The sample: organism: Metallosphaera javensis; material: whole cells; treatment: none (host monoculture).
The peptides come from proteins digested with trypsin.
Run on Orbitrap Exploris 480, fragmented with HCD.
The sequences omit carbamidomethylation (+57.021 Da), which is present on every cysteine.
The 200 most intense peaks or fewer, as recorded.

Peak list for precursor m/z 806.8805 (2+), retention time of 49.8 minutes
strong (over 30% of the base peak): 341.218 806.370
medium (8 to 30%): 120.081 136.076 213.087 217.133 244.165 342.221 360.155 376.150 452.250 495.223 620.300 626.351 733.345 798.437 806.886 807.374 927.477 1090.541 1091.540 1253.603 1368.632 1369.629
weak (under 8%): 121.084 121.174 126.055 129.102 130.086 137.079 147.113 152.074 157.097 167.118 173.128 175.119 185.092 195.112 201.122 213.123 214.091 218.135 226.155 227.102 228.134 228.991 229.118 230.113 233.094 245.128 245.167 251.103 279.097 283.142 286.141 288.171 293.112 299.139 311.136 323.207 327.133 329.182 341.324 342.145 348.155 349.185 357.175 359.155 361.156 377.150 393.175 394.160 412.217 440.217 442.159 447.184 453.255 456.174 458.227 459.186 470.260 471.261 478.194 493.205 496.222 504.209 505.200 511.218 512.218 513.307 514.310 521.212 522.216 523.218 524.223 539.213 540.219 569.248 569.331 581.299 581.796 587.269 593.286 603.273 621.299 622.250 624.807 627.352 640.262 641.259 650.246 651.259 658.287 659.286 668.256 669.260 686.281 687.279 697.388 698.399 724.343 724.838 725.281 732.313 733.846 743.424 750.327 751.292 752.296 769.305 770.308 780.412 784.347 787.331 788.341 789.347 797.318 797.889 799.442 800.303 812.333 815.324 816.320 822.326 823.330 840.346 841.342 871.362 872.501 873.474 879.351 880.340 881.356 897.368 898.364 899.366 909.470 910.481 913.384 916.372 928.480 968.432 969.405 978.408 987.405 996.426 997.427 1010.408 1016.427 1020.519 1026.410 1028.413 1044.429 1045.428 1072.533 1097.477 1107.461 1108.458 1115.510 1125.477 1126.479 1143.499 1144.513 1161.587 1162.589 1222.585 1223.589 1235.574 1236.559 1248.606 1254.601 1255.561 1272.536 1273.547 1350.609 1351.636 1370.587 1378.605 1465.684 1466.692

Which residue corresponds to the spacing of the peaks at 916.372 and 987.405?
A residue mass of 71.037, that of alanine (A), matches the observed gap of 71.033.

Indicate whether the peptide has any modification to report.
No, there is none to report.

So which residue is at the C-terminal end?
Residue: lysine (K).

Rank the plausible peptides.
FPDYYETAGVEPPK
Certainty: confident

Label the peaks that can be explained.
147.11: y1; 244.17: y2; 341.22: y3; 470.26: y4; 569.33: y5; 626.35: y6; 697.39: y7; 798.44: y8; 927.48: y9; 1090.54: y10; 1253.60: y11; 1368.63: y12; 1465.68: y13; 733.35: y13^2; 245.13: b2; 360.16: b3; 523.22: b4; 686.28: b5; 815.32: b6; 916.37: b7; 987.41: b8; 1044.43: b9; 1143.50: b10; 1272.54: b11; 129.10: y1-H2O; 130.09: y1-NH3; 226.16: y2-H2O; 323.21: y3-H2O; 452.25: y4-H2O; 909.47: y9-H2O; 1072.53: y10-H2O; 1350.61: y12-H2O; 724.34: y13-H2O^2; 342.15: b3-H2O; 797.32: b6-H2O; 898.36: b7-H2O; 969.41: b8-H2O; 217.13: a2; 495.22: a4; 658.29: a5; 787.33: a6; 1115.51: a10; 157.10: int GV; 167.12: int PP-CO; 185.09: int PD-CO; 195.11: int PP; 201.12: int VE-CO; 213.09: int PD; 227.10: int EP; 228.13: int AGV; 229.12: int VE; 230.11: int TAG; 251.10: int DY-CO; 279.10: int DY; 286.14: int GVE; 293.11: int YE; 299.14: int YY-CO; 327.13: int YY; 329.18: int TAGV; 357.18: int AGVE; 359.16: int ETAG; 376.15: int PDY; 394.16: int YET; 442.16: int DYY; 456.17: int YYE; 539.21: int PDYY; 668.26: int PDYYE; 769.31: int PDYYET; 120.08: imm(F); 136.08: imm(Y); 121.08: imm(F) M+1; 137.08: imm(Y) M+1; 214.09: int PD M+1; 218.14: a2 M+1; 245.17: y2 M+1; 342.22: y3 M+1; 361.16: b3 M+1; 377.15: int PDY M+1; 453.26: y4-H2O M+1; 471.26: y4 M+1; 496.22: a4 M+1; 524.22: b4 M+1; 540.22: int PDYY M+1; 627.35: y6 M+1; 659.29: a5 M+1; 669.26: int PDYYE M+1; 687.28: b5 M+1; 724.84: y13-H2O^2 M+1; 733.85: y13^2 M+1; 770.31: int PDYYET M+1; 799.44: y8 M+1; 816.32: b6 M+1; 899.37: b7-H2O M+1; 910.48: y9-H2O M+1; 928.48: y9 M+1; 1045.43: b9 M+1; 1091.54: y10 M+1; 1254.60: y11 M+1; 1273.55: b11 M+1; 1369.63: y12 M+1; 1466.69: y13 M+1

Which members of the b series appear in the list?
b2, b3, b4, b5, b6, b7, b8, b9, b10 and b11.

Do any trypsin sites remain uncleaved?
No site was missed.

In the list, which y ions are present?
y1, y2, y3, y4, y5, y6, y7, y8, y9, y10, y11, y12 and y13.